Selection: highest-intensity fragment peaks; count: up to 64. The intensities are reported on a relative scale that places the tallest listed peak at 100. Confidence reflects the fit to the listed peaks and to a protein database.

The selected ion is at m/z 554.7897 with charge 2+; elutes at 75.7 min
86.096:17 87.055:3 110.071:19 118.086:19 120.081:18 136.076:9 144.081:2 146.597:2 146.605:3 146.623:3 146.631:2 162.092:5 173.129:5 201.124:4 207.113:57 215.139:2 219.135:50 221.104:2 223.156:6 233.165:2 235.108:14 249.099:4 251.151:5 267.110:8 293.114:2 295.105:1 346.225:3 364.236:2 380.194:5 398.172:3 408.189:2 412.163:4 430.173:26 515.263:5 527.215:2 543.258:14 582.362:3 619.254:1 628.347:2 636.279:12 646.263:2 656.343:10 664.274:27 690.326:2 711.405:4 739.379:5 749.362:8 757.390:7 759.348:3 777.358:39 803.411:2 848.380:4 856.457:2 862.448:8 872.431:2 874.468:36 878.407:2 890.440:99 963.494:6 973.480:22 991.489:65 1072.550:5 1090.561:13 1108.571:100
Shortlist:
1) SFYEHIITV - 99%
PTMs: none | Calculated mass: 1107.5601 Da | Share of listed intensity explained: 89% | Bonds covered: 7 of 8 | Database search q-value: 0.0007 | Residues the ladder does not order: S1-F2
Labelled peaks:
- immonium L/I, 86.096
- immonium H, 110.071
- y1, 118.086
- immonium F, 120.081
- immonium Y, 136.076
- y2-H2O, 201.124
- a2, 207.113
- int. IT, 215.139
- y2, 219.135
- int. HI-CO, 223.156
- b2, 235.108
- int. EH-H2O, 249.099
- int. HI, 251.151
- int. EH, 267.110
- int. YE, 293.114
- int. HII, 364.236
- int. EHI, 380.194
- b3, 398.172
- int. YEH-H2O, 412.163
- int. YEH, 430.173
- b4, 527.215
- int. YEHI, 543.258
- y5, 582.362
- a5, 636.279
- b5-H2O, 646.263
- b5, 664.274
- y6, 711.405
- a6, 749.362
- b6-H2O, 759.348
- b6, 777.358
- y7-H2O, 856.457
- a7, 862.448
- b7-H2O, 872.431
- y7, 874.468
- b7, 890.440
- a8, 963.494
- b8-H2O, 973.480
- b8, 991.489
- precursor, 1108.571

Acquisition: The biological source of the sample is Homo sapiens. Sample conditions: run type: fraction series; strain: SK-N-MC expressing HLA-A*02:01; material: cells; health: Ewing sarcoma; treatment: untreated; extract: HLA class I peptides (bb7.2 immunoprecipitation); fraction: 6. No protease step here; the peptides were measured undigested. Spectra were acquired on Orbitrap Fusion.